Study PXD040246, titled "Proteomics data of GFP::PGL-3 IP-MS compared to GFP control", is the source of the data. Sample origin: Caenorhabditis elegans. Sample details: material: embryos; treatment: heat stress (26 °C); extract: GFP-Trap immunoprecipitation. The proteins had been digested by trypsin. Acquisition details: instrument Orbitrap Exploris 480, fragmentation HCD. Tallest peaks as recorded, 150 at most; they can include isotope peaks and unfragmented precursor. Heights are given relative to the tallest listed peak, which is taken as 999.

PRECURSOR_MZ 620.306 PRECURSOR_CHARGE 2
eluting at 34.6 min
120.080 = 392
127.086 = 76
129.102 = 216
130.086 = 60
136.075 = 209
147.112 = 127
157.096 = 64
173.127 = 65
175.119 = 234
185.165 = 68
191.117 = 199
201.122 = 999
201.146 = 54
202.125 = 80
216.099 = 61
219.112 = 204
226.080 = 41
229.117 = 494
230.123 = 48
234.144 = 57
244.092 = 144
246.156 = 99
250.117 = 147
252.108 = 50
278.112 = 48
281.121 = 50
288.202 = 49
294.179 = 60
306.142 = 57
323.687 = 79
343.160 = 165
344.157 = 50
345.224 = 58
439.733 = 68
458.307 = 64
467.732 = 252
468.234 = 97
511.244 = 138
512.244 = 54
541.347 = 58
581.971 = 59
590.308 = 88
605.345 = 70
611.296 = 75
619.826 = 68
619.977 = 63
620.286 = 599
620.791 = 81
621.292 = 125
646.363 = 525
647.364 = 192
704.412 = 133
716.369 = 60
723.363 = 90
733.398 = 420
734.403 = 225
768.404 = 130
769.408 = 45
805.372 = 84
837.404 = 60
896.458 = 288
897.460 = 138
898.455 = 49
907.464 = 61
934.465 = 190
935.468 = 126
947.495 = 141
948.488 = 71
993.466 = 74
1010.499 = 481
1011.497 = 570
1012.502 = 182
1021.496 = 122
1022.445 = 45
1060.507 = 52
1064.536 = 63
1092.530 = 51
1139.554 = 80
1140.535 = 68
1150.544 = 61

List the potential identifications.
DIDQYM(ox)IVAR
Certainty: 99%

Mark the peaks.
immonium Y 136.075
y1 175.119
a2 201.122
a2 13C 202.125
b2 229.117
b2 13C 230.123
y2 246.156
y3 345.224
y4 458.307
y5-CH4SO 541.347
y5 605.345
precursor-H2O^2+ 611.296
y6-CH4SO 704.412
y6 768.404
y6 13C 769.408
y7 896.458
y7 13C 897.460
y7 13C2 898.455
y8-CH4SO 947.495
y8-H2O 993.466
y8 1011.497
y8 13C 1012.502

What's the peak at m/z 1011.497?
At m/z 1011.497 the ion is y8, which denotes the last 8 residues (DQYMIVAR), charge 1+.